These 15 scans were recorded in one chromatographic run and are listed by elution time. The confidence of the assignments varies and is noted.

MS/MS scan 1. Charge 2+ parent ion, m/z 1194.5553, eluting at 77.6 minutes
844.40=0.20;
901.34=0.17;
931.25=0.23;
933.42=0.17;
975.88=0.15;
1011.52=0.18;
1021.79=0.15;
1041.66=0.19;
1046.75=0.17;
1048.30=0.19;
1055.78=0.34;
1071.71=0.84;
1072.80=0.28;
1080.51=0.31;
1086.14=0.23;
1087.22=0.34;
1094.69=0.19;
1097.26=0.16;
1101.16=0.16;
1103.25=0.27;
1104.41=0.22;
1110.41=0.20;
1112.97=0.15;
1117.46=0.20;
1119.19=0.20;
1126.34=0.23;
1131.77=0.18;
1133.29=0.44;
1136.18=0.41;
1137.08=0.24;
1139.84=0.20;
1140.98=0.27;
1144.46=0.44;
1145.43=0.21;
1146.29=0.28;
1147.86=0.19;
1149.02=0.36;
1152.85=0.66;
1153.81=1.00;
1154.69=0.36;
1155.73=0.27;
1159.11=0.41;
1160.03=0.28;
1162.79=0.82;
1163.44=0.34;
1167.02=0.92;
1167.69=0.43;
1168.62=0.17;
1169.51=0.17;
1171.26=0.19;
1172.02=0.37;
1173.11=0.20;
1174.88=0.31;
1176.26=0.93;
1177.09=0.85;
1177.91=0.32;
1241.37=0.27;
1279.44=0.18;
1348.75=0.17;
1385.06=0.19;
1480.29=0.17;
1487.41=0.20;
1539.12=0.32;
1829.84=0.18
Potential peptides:
1. YDDISEHAFYM(ox)VGGIDEVIAK (0.90)
Calculated mass: 2387.0991 Da
Backbone bonds with an ion: 7 of 20
Order taken from the database: Y1-D2, D3-A8, F9-Y10, M11-V12, G14-D16, E17-I19, A20-K21
Annotation: 844.40 y(8); 901.34 y(9); 931.25 b(8); 1055.78 y(19)++; 1086.14 b(19)++; 1241.37 b(10); 1829.84 b(16)

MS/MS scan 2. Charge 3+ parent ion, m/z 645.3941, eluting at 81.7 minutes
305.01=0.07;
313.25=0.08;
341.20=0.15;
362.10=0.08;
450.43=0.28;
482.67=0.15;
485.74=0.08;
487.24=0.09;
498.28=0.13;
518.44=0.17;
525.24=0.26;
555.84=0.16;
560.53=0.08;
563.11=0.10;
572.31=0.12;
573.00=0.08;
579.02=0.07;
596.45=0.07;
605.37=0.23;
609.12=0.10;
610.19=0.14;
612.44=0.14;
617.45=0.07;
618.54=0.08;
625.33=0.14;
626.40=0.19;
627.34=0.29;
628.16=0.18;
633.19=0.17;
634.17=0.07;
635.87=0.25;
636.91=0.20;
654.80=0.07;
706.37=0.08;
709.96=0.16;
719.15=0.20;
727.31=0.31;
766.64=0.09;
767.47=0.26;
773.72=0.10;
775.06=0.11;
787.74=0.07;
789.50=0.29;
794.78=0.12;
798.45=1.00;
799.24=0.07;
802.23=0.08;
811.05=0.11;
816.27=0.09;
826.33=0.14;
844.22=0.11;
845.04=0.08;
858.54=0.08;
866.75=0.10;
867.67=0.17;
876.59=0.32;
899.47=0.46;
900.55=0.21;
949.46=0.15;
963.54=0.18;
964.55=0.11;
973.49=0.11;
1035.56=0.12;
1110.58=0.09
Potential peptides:
1. SLLALQGPLAAPTLQVLTK (0.90)
Calculated mass: 1933.1612 Da
Backbone bonds with an ion: 8 of 18
Order taken from the database: S1-L2, A4-L5, G7-A10, P12-V16, T18-K19
Annotation: 450.43 y(8)++; 482.67 b(10)++; 485.74 y(9)++; 498.28 b(5); 518.44 b(11)++; 626.40 b(6) or y(12)++; 654.80 y(13)++; 719.15 y(14)++; 787.74 b(16)++; 811.05 y(16)++; 844.22 b(17)++; 867.67 y(17)++; 899.47 y(8); 900.55 y(8) 13C; 1035.56 b(11)

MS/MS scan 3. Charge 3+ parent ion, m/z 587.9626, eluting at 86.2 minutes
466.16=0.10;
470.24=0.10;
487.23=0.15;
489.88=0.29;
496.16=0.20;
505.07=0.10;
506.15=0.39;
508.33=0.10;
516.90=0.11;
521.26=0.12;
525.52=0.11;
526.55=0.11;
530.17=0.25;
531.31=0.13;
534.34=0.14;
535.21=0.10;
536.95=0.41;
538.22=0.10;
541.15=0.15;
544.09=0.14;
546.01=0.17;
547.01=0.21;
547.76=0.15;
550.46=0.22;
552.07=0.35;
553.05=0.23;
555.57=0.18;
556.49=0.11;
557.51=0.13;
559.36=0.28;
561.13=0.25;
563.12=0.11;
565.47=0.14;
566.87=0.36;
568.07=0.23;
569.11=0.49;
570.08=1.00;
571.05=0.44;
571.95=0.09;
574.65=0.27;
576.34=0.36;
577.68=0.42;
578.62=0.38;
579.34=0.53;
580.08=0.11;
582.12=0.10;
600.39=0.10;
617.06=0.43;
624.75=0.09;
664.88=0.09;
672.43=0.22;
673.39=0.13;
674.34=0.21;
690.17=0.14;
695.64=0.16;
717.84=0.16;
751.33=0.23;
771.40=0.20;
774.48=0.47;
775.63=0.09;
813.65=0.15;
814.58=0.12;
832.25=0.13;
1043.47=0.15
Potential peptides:
1. VDLSDC(cam)GPM(ox)VLDALLK (0.99)
Calculated mass: 1760.8689 Da
Backbone bonds with an ion: 11 of 15
Order taken from the database: P8-M9, D12-A13, L14-K16
Annotation: 496.16 b(9)++; 508.33 y(9)++; 530.17 b(5); 536.95 y(10)++; 546.01 b(10)++; 559.36 y(5); 582.12 p-H2O+++; 617.06 y(11)++; 672.43 y(6); 673.39 y(6) 13C; 674.34 y(12)++; 690.17 b(6); 695.64 b(13)++; 717.84 y(13)++; 771.40 y(7); 774.48 y(14)++; 832.25 y(15)++

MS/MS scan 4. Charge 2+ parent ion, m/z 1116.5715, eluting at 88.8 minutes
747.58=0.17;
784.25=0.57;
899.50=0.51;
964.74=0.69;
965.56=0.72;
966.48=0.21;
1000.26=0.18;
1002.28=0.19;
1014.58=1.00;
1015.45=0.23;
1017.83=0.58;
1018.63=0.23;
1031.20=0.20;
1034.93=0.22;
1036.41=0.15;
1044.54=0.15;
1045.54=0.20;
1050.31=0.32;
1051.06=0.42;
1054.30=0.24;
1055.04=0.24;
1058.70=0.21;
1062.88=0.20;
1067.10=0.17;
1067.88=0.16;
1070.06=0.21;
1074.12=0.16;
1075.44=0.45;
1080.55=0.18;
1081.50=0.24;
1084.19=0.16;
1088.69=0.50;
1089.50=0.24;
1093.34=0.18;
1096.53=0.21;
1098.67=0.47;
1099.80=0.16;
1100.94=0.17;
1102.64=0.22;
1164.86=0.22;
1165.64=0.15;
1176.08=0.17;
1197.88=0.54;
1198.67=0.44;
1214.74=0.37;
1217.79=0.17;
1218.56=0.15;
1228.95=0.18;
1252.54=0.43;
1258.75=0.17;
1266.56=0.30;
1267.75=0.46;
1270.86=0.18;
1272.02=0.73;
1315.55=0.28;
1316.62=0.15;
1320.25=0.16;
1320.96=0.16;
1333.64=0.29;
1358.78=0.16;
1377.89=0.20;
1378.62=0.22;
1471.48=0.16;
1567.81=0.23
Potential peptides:
1. LDELGEM(ox)ITSLDPGDSIVIAK (0.90)
Calculated mass: 2231.1243 Da
Backbone bonds with an ion: 3 of 20
Order taken from the database: L1-T9, S10-L11, P13-K21
Annotation: 899.50 y(9); 1014.58 y(10); 1015.45 y(10) 13C; 1214.74 y(12); 1315.55 b(12)-H2O or y(13); 1333.64 b(12)

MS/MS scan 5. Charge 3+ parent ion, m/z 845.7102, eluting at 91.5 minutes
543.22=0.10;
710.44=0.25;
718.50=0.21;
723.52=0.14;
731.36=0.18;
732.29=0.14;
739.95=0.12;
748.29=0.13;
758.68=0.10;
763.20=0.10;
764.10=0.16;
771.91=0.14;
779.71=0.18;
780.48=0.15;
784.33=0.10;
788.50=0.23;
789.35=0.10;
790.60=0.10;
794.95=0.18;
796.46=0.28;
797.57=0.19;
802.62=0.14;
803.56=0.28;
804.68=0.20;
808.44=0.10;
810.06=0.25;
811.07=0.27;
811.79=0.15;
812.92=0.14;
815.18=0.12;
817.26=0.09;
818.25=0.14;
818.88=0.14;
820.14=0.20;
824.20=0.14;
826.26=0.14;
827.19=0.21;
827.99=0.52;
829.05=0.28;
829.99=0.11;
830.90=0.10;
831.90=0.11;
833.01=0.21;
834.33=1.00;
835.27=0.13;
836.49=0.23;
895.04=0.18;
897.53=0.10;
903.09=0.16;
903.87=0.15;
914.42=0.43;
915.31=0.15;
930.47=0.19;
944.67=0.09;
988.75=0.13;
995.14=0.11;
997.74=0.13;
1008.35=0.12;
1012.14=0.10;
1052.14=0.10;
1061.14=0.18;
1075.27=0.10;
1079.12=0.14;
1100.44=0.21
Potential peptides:
1. AEDVQGMNVLTNFWGM(ox)DFTTDK (0.65)
2. AEDVQGM(ox)NVLTNFWGMDFTTDK (0.20)
The fragments leave the site open.
Annotation (top candidate): 543.22 b(5); 710.44 b(13)++; 731.36 b(7); 739.95 y(12)++; 796.46 y(13)++; 803.56 b(14)++; 831.90 b(15)++; 903.09 y(15)++; 930.47 y(8); 1061.14 y(18)++

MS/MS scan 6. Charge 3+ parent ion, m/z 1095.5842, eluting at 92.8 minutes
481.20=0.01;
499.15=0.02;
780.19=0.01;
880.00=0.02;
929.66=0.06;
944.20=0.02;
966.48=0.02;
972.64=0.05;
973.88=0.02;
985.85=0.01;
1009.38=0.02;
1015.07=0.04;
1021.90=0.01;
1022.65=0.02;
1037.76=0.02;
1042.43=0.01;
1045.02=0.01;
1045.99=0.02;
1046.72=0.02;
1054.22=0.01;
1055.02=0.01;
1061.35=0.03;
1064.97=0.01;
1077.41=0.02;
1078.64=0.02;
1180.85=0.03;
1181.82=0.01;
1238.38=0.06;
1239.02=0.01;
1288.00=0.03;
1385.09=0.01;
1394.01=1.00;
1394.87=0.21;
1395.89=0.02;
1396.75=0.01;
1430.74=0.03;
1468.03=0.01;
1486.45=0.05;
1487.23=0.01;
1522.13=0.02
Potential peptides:
1. ELAGQPDVDGFLVGGASLKPEFIDIINAATVK (0.90)
Calculated mass: 3283.7340 Da
Backbone bonds with an ion: 10 of 31
Order taken from the database: E1-L2, G4-Q5, P6-D7, G10-F11, L12-V13, G14-A16, S17-K19, P20-K32
Annotation: 499.15 b(5); 880.00 y(16)++; 929.66 y(27)+++; 972.64 y(19)++; 1015.07 y(30)+++; 1078.64 y(21)++; 1180.85 y(23)++; 1238.38 y(24)++; 1288.00 y(25)++; 1394.01 y(27)++; 1430.74 y(13); 1486.45 y(29)++

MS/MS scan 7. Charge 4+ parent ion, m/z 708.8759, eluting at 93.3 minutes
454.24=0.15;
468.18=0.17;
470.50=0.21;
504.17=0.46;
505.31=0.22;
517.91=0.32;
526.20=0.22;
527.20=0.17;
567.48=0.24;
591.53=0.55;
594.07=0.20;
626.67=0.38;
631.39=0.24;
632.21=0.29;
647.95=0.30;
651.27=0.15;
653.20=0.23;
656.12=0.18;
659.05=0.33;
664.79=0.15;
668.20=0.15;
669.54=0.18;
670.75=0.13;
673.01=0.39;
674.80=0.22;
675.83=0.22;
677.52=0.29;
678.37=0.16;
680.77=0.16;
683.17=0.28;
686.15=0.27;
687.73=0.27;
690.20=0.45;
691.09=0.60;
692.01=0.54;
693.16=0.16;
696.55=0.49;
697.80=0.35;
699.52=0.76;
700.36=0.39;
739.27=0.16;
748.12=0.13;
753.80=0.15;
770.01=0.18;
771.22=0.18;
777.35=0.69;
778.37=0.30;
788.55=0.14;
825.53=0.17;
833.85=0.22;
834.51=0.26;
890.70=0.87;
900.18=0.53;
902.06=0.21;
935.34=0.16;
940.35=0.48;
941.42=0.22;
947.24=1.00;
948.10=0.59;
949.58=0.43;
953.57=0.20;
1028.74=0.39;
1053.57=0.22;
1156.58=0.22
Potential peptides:
1. AAIRDPDPVVFLENELLYGESFPIK (0.90)
Calculated mass: 2831.4745 Da
Backbone bonds with an ion: 9 of 24
Order taken from the database: A1-D7, P8-V9, F11-L12, E13-E15, G19-S21, F22-K25
Annotation: 468.18 b(9)++; 504.17 y(4); 517.91 b(10)++; 591.53 b(11)++ or y(5); 647.95 b(12)++; 739.27 b(7); 770.01 y(13)++; 777.35 y(7); 778.37 y(7) 13C; 833.85 b(15)++; 890.70 b(16)++; 900.18 y(15)++; 935.34 b(9); 940.35 y(8); 941.42 y(8) 13C; 947.24 b(17)++; 949.58 y(16)++; 1028.74 b(18)++; 1053.57 y(9)

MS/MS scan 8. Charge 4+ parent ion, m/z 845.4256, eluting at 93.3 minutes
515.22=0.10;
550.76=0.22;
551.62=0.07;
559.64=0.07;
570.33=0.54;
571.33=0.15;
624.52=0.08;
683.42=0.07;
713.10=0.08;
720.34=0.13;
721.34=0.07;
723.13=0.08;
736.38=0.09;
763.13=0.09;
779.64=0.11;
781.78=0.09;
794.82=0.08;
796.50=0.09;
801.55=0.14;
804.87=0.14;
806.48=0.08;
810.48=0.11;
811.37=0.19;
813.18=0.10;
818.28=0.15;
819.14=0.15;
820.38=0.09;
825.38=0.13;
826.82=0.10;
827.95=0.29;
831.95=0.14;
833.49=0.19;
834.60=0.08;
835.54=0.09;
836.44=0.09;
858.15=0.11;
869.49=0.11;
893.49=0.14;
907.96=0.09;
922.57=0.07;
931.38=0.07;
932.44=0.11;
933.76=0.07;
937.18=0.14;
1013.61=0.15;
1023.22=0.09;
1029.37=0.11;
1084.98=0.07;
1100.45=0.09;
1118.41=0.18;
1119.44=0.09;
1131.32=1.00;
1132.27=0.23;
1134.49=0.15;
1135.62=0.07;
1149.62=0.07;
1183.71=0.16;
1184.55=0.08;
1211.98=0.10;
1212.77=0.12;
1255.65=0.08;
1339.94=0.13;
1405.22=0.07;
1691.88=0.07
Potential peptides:
1. (ac)-ADDHYSSAASAPSPAAAAAAEAAAVVGSSVIPIVNK (0.90)
Calculated mass: 3377.6739 Da
Backbone bonds with an ion: 8 of 35
Order taken from the database: A1-S7, A8-A11, P12-A19, A20-V25, G27-S28, S29-V30, P32-K36
Annotation: 559.64 b(11)++; 570.33 y(5); 571.33 y(5) 13C; 683.42 y(6); 813.18 y(17)++; 818.28 b(7); 833.49 b(18)-H2O++; 869.49 y(8); 1013.61 y(10) or b(22)++; 1029.37 b(10)-H2O; 1100.45 b(11)-H2O; 1118.41 b(11); 1119.44 b(11) 13C; 1131.32 y(25)++; 1134.49 b(25)++; 1183.71 b(26)++; 1211.98 b(27)++ or y(12); 1255.65 b(28)++; 1405.22 b(31)++

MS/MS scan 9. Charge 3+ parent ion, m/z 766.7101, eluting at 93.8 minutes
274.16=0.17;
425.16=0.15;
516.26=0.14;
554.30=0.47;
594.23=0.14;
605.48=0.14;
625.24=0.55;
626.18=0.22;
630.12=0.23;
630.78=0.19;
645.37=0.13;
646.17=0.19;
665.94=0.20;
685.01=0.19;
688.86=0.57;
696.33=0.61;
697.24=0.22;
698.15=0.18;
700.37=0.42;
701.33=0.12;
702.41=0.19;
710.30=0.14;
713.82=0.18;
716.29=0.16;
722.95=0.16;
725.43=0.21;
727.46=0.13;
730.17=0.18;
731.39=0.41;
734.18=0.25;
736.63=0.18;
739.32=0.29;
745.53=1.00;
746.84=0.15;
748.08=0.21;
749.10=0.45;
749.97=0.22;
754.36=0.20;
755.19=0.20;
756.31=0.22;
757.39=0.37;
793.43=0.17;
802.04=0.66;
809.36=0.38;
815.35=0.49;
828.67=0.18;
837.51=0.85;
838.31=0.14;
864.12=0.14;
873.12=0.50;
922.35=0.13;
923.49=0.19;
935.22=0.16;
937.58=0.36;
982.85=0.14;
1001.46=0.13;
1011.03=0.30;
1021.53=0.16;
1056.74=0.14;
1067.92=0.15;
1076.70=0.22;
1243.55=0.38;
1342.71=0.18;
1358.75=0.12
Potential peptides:
1. SQDSEVGDGTTTVVLLAAEFMK (0.90)
Calculated mass: 2297.1097 Da
Backbone bonds with an ion: 10 of 21
Order taken from the database: S1-V6, G7-V13
Annotation: 425.16 y(3); 554.30 y(4); 625.24 y(5); 626.18 y(5) 13C; 646.17 b(6); 688.86 b(14)++; 696.33 y(6); 697.24 y(6) 13C; 745.53 b(15)++; 802.04 b(16)++; 809.36 y(7); 828.67 b(17)-H2O++; 837.51 b(17)++; 864.12 b(18)-H2O++; 873.12 b(18)++; 922.35 y(8); 937.58 b(19)++; 1011.03 b(20)++; 1021.53 y(9); 1076.70 b(21)++

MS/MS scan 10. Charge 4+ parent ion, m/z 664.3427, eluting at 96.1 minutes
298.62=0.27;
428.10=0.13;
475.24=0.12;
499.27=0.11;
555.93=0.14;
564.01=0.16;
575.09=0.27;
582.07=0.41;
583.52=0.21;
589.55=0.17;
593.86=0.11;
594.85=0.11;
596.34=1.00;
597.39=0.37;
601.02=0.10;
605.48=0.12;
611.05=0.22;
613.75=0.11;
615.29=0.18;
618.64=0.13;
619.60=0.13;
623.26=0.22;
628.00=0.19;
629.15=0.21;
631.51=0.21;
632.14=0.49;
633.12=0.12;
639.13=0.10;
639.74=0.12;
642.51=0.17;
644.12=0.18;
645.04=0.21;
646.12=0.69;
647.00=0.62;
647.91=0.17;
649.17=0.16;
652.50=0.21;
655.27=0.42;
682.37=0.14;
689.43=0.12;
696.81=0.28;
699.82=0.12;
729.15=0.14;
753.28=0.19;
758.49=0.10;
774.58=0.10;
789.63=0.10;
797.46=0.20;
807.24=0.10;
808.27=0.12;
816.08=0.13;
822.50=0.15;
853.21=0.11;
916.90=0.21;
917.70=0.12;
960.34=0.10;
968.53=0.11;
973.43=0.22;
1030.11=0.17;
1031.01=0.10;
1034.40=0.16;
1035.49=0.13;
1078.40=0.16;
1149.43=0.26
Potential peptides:
1. GFMADDQLAEALDGADLVIIPAGVPR (0.90)
Calculated mass: 2653.3422 Da
Backbone bonds with an ion: 10 of 25
Order taken from the database: G1-E10, A15-V18, G23-R26
Annotation: 428.10 y(4); 499.27 y(5); 596.34 y(6); 597.39 y(6) 13C; 611.05 y(12)++; 689.43 b(13)++; 696.81 y(14)++; 753.28 b(15)++ or y(15)++; 822.50 y(8); 916.90 b(18)++; 973.43 b(19)++; 1030.11 b(20)++; 1078.40 b(10); 1149.43 b(11)

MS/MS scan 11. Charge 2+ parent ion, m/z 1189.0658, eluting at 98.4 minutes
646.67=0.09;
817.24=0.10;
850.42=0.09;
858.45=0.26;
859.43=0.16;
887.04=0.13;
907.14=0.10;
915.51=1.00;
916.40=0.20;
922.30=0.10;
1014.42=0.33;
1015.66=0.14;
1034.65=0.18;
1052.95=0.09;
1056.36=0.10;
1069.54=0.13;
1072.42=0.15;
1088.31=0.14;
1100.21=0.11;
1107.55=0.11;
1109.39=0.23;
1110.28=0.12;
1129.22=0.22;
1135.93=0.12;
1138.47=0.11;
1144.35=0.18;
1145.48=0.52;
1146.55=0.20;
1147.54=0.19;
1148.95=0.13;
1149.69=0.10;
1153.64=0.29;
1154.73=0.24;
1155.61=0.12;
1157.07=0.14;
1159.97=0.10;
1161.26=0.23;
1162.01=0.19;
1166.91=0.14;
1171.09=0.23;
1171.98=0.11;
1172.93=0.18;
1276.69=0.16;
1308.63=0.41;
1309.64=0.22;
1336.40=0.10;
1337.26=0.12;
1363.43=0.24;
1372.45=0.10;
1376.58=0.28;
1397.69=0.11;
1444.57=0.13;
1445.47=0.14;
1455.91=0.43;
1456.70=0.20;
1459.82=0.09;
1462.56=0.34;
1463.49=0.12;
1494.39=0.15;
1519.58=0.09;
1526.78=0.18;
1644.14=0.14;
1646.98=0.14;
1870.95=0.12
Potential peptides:
1. YDDLSEQAFYMVGGIEEVIAK (0.90)
Calculated mass: 2376.1195 Da
Backbone bonds with an ion: 9 of 20
Order taken from the database: D2-L4, S5-Q7, G14-K21
Annotation: 858.45 y(8); 859.43 y(8) 13C; 915.51 y(9); 916.40 y(9) 13C; 922.30 b(8); 1014.42 y(10); 1069.54 b(9); 1107.55 y(20)++; 1145.48 y(11); 1146.55 y(11) 13C; 1308.63 y(12); 1309.64 y(12) 13C; 1363.43 b(11); 1444.57 b(12)-H2O; 1445.47 b(12)-NH3; 1455.91 y(13); 1462.56 b(12); 1463.49 b(12) 13C; 1519.58 b(13); 1526.78 y(14); 1870.95 y(17)

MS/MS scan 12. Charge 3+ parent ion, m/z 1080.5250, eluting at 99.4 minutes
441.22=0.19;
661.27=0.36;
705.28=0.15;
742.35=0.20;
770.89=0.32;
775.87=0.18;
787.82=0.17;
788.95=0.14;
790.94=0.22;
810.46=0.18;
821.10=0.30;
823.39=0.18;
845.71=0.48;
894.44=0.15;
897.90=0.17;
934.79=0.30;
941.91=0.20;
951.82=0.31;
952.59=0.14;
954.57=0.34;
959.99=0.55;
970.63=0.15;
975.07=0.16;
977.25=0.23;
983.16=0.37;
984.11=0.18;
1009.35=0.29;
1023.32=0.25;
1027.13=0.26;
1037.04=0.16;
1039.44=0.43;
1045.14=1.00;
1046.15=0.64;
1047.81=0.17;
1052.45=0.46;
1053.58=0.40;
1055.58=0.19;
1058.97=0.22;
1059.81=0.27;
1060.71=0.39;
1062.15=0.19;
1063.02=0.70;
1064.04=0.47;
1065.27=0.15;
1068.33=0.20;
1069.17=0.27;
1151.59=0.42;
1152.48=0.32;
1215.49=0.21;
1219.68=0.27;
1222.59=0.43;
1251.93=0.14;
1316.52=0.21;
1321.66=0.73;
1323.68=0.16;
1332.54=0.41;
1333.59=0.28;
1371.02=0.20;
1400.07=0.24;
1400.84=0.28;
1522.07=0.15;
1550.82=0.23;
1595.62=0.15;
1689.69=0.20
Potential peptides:
1. VALQSPDVELVAVNDPFITTDYM(ox)TYM(ox)FK (0.90)
Calculated mass: 3238.5454 Da
Backbone bonds with an ion: 12 of 27
Order taken from the database: V1-S5, P6-V8, E9-L10, N14-D15, P16-F17, D21-M23, T24-Y25, M26-K28
Annotation: 441.22 y(3); 661.27 b(13)++; 705.28 y(5); 775.87 b(15)++; 810.46 b(8); 897.90 b(17)++; 954.57 b(18)++; 959.99 y(15)++; 1009.35 y(16)++; 1045.14 y(17)++; 1052.45 b(10); 1055.58 b(20)++; 1151.59 b(11); 1152.48 b(11) 13C; 1215.49 y(20)++; 1222.59 b(12); 1321.66 b(13); 1332.54 y(10); 1333.59 y(10) 13C; 1371.02 y(23)++; 1400.07 b(25)++; 1550.82 b(15); 1689.69 y(13)

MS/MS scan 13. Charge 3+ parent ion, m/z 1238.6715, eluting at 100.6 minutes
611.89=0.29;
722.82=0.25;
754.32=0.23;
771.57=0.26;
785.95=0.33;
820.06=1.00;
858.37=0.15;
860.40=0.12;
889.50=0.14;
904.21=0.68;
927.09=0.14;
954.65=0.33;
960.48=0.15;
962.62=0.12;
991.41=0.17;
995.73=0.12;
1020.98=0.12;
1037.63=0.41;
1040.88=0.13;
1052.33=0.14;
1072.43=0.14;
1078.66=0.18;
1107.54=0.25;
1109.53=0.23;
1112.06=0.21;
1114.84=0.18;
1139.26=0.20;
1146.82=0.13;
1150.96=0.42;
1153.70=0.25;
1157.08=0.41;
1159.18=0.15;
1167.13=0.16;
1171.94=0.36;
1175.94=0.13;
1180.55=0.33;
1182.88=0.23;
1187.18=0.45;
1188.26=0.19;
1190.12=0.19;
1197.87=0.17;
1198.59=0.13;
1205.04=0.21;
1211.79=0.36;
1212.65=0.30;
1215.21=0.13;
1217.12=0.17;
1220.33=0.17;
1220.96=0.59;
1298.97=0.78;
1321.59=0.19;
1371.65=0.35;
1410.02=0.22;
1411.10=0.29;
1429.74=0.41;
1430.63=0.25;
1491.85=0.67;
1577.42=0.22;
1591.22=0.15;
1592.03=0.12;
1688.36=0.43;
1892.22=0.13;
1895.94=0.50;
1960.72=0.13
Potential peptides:
1. SSPAPVLPFPPPM(ox)YLPVTPAPPPPPPVIQEVEAIR (0.90)
Calculated mass: 3712.9943 Da
Backbone bonds with an ion: 6 of 34
Order taken from the database: S1-F9, P10-Y14, L15-A20, P26-R35
Annotation: 722.82 y(13)++; 771.57 y(14)++; 820.06 y(15)++; 904.21 y(17)++ or b(17)++; 954.65 y(18)++ or b(18)++; 1109.53 y(21)++; 1153.70 y(10); 1410.02 y(26)++

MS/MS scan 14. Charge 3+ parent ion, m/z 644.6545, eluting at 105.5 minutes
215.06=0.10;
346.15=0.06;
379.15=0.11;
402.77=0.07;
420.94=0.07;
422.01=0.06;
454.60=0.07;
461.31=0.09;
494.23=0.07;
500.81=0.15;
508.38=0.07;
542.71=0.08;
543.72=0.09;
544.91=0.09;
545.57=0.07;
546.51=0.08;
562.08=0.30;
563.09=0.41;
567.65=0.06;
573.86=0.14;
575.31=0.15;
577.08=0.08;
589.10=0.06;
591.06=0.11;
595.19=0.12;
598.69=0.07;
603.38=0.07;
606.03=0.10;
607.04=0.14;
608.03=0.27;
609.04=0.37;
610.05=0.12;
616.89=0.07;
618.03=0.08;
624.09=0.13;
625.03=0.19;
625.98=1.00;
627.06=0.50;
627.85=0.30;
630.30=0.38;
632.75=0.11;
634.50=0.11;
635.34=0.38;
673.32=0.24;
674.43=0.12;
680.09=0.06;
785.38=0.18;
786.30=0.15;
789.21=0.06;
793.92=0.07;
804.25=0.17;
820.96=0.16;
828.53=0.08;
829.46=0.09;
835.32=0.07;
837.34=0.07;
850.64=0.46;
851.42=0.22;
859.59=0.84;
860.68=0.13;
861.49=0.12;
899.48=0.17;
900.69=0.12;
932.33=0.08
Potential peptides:
1. DVMDLVLLTQYFDTMK (0.99)
Calculated mass: 1930.9420 Da
Backbone bonds with an ion: 10 of 15
Order taken from the database: D1-V2, D4-L5, Y11-F12, T14-K16
Annotation: 215.06 b(2); 346.15 b(3); 379.15 y(3); 402.77 y(6)++; 494.23 y(4); 500.81 b(9)++; 573.86 y(9)++; 624.09 y(5)-NH3; 630.30 y(10)++; 673.32 b(6); 674.43 b(6) 13C; 680.09 y(11)++; 793.92 y(13)++; 804.25 y(6); 859.59 y(14)++; 899.48 b(8); 932.33 y(7)

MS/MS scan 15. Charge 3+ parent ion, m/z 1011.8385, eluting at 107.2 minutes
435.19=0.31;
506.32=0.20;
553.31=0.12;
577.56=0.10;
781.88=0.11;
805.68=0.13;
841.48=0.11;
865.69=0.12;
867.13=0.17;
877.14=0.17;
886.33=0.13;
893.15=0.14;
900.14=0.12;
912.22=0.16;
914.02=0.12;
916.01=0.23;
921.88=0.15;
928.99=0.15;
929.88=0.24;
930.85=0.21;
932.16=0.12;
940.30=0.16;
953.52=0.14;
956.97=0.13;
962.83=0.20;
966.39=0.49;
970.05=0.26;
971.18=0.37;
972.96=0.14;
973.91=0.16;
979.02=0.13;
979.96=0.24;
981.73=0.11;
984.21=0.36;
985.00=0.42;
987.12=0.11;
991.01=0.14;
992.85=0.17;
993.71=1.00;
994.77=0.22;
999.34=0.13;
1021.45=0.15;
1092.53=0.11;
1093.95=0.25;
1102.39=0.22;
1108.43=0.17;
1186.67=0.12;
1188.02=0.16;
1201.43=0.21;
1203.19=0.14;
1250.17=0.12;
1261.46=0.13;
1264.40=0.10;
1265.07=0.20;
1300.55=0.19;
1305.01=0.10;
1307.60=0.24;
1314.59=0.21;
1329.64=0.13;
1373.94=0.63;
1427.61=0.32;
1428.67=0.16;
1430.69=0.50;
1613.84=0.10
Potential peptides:
1. FVDDPQTEGIVLIGEIGGTAEEDAAAFIR (0.90)
Calculated mass: 3032.4979 Da
Backbone bonds with an ion: 13 of 28
Order taken from the database: F1-E8, G9-I10, G14-E15, G17-T19, E21-A25
Annotation: 435.19 y(3); 506.32 y(4); 932.16 b(8); 966.39 y(19)++; 971.18 b(19)++; 1021.45 y(9); 1092.53 y(10); 1102.39 b(10); 1201.43 b(11); 1265.07 b(25)++; 1300.55 b(26)++; 1307.60 y(13); 1314.59 b(12); 1373.94 b(27)++; 1427.61 b(13); 1428.67 b(13) 13C; 1430.69 b(28)++; 1613.84 b(15)

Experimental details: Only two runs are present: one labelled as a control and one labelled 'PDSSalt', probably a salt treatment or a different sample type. Proteolysis was carried out with trypsin. These are CID spectra. Fragment masses are of low resolution, good to about 0.5 m/z.